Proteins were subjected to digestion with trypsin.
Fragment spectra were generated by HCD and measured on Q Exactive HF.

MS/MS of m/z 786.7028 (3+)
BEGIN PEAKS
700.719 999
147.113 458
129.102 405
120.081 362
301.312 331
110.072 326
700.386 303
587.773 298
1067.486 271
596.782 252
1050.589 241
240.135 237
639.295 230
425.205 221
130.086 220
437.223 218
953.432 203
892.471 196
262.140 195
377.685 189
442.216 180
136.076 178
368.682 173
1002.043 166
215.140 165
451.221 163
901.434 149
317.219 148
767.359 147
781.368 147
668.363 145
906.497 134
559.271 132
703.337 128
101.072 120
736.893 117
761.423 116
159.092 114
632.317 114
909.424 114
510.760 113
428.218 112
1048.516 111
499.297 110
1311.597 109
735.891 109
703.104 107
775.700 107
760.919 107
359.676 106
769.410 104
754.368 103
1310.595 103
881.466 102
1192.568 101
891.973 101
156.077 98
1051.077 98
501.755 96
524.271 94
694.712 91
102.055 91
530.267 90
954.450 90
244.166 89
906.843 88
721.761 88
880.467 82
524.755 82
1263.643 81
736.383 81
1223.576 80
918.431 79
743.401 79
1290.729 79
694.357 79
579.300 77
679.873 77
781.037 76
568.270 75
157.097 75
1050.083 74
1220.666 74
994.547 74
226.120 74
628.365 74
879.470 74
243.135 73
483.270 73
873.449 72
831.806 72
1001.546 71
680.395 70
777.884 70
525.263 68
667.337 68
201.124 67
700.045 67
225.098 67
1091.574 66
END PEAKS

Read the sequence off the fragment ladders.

Precursor: m/z 786.7028; charge: 3+; neutral mass: 2357.087 Da.

y series, C-terminal end first, starting from the mass of water plus a proton (19.018):
y1 147.113: +128.095 = K
y2 262.140: +115.027 = D
y3 425.205: +163.065 = Y
y4 524.271: +99.066 = V
y5 639.295: +115.024 = D
y6 767.359: +128.064 = Q
y7 953.432: +186.073 = W
y8 1067.486: +114.054 = N
y? 1223.576: +156.090 = possibly R, or G + V
y? 1310.595: +87.019 = S
What remains between the final y ion and the whole peptide (MH+)? 1047.50 = unidentified residues

b ions: N-terminus first, starting mass one proton (1.007):
b2 243.135: +242.128 = possibly E + L/I, or K + N
b4 530.267: +287.132 = possibly M + R, or T + W
b5 667.337: +137.070 = H
b6 754.368: +87.031 = S
b7 901.434: +147.066 = F
b8 1048.516: +147.082 = F
b10 1192.568: +144.052 = possibly G + S

The complement of y 1223.576 lies 57.04 from b 1192.568: G
The complement of y 1067.486 lies 99.05 from b 1192.568: V

That gives [242.128 Da][287.132 Da]HSFFSGVNWQDVYDK; these steps do not settle the rest.

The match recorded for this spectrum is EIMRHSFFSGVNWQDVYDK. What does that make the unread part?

Gap 242.128 -> EI (242.127)
Gap 287.132 -> MR (287.142)
The peptide's calculated mass is 2357.090 Da.

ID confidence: 0.99
Ions assigned:
147.113 → y(1)
129.102 → y(1)-H2O
120.081 → imm. F
110.072 → imm. H
587.773 → b(10)-H2O^2+
1067.486 → y(8)
596.782 → b(10)^2+
639.295 → y(5)
425.205 → y(3)
130.086 → y(1)-NH3
953.432 → y(7)
262.140 → y(2)
377.685 → b(6)^2+
442.216 → b(7)-H2O^2+
136.076 → imm. Y
368.682 → b(6)-H2O^2+
215.140 → a(2)
451.221 → b(7)^2+
901.434 → b(7)
767.359 → y(6)
781.368 → parent-NH3^3+ M+1
559.271 → b(9)-H2O^2+
703.337 → b(12)^2+
101.072 → imm. Q
159.092 → imm. W
909.424 → b(15)-NH3^2+
1048.516 → b(8)
1311.597 → y(11) M+1
754.368 → b(6)
1310.595 → y(11)
1192.568 → b(10)
524.271 → y(4)
102.055 → a(1)
530.267 → b(4)
524.755 → b(8)^2+
1223.576 → y(10)
781.037 → parent-NH3^3+
568.270 → b(9)^2+
157.097 → internal-GV
243.135 → b(2)
667.337 → b(5)
225.098 → internal-HS